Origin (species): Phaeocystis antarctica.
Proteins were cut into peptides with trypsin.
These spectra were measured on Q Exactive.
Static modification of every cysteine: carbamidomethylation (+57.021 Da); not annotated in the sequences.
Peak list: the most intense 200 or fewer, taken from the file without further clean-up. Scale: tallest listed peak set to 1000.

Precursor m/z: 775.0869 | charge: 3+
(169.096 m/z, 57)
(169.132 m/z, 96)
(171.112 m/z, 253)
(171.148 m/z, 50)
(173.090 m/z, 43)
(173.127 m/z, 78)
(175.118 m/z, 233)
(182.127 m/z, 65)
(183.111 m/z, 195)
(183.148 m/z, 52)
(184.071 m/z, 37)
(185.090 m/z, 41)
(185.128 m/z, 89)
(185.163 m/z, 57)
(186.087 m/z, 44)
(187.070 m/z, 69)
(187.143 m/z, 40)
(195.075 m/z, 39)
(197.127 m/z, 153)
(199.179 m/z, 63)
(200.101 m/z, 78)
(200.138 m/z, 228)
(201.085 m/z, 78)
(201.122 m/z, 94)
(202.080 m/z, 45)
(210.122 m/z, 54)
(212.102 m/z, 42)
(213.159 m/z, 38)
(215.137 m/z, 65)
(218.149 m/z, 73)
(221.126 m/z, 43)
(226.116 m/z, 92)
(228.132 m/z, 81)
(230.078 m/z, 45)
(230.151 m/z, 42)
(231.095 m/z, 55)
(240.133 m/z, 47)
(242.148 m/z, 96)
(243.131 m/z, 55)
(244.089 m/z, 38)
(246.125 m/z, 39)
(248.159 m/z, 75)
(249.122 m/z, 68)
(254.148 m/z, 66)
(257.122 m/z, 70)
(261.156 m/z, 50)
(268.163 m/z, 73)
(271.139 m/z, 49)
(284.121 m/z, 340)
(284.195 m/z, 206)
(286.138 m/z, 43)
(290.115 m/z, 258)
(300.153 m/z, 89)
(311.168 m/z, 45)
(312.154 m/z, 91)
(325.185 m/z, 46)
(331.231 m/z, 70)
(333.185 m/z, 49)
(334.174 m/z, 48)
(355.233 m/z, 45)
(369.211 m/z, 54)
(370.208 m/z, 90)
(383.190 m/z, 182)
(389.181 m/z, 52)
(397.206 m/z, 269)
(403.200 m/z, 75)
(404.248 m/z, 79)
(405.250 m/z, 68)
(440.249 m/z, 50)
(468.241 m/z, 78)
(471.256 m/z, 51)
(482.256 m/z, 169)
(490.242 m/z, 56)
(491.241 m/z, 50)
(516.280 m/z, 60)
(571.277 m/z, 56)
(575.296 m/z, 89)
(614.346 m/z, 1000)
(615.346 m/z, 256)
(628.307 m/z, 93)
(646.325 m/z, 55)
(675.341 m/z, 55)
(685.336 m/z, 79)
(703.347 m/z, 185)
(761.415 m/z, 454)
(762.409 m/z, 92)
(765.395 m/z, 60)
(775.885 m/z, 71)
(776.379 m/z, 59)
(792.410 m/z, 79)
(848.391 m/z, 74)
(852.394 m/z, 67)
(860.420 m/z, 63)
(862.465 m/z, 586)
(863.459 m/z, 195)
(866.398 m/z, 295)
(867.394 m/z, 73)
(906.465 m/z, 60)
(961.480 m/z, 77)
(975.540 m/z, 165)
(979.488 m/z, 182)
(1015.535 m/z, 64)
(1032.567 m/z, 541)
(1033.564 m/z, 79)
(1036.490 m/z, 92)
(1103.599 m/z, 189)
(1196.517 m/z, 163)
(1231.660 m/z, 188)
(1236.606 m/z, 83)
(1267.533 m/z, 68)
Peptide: not identified
Measured neutral mass: 2322.239 Da